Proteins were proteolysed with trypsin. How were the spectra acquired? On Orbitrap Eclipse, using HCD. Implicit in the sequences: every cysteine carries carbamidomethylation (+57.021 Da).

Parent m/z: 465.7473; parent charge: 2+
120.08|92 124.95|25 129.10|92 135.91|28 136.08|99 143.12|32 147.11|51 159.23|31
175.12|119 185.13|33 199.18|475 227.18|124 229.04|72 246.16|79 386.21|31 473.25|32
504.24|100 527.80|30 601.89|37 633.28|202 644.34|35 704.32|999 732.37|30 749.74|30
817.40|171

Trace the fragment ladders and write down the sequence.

In neutral form, the 2+ precursor at m/z 465.7473 has a mass of 929.480 Da.

The y ions, taken from the C-terminus, build up from water plus a proton (19.018):
y1 175.12: +156.10 = R
y2 246.16: +71.04 = A
y4 504.24: +258.08 = perhaps E + E
y5 633.28: +129.04 = E
y6 704.32: +71.04 = A
y7 817.40: +113.08 = L/I
Whole peptide (MH+) minus the last y ion: 113.09 = L/I

These singly charged ions give only part of the sequence: LLAE[258.08]AR. L = Leu or Ile.

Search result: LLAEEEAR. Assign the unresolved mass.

258.08 = EE (calculated 258.085)
Peptide mass: 929.482 Da (calculated).

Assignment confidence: 0.99
Peak assignments: y1 at 175.12, a2 at 199.18, b2 at 227.18, y2 at 246.16, y4 at 504.24, y5 at 633.28, y6 at 704.32, y7 at 817.40